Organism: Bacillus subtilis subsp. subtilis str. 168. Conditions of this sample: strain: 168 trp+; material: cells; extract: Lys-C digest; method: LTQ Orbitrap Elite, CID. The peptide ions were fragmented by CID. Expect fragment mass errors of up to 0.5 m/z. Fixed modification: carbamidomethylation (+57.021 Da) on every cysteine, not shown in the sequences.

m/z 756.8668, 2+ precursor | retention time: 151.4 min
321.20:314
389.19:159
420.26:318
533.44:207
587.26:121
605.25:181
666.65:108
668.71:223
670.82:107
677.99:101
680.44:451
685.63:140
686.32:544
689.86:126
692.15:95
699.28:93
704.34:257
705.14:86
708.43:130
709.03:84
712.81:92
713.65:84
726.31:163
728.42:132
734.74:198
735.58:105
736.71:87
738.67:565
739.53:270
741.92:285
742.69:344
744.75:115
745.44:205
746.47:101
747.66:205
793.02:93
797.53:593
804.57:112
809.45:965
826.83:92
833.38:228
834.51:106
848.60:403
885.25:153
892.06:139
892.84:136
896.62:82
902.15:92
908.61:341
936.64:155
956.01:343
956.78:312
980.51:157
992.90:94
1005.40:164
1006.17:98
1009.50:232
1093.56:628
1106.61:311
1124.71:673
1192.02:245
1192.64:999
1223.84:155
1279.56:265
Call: [Carbamyl]-DMVDTVEFLVSSK
ID confidence: very likely
Modified residues: carbamylation on the N-terminus
Elemental formula: C65H105N15O24S
Monoisotopic mass: 1511.7178 Da
Error: +0.8 ppm
Backbone bonds with an ion: 10 of 12
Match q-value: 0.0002
Protein match: Enoyl-[acyl-carrier-protein] reductase [NADPH] FabL (fabL, P71079)
Protein's organism: Bacillus subtilis
Precursor neutral mass: 1511.719 Da
Explained peaks:
321.20,y3
389.19,b3
420.26,y4
533.44,y5
587.26,b5-18
605.25,b5
677.99,y12^2
680.44,y6
686.32,b6-18
704.34,b6
809.45,y7
833.38,b7
834.51,b7 isotope
908.61,y8
980.51,b8
1009.50,y9
1093.56,b9
1124.71,y10
1192.64,b10
1279.56,b11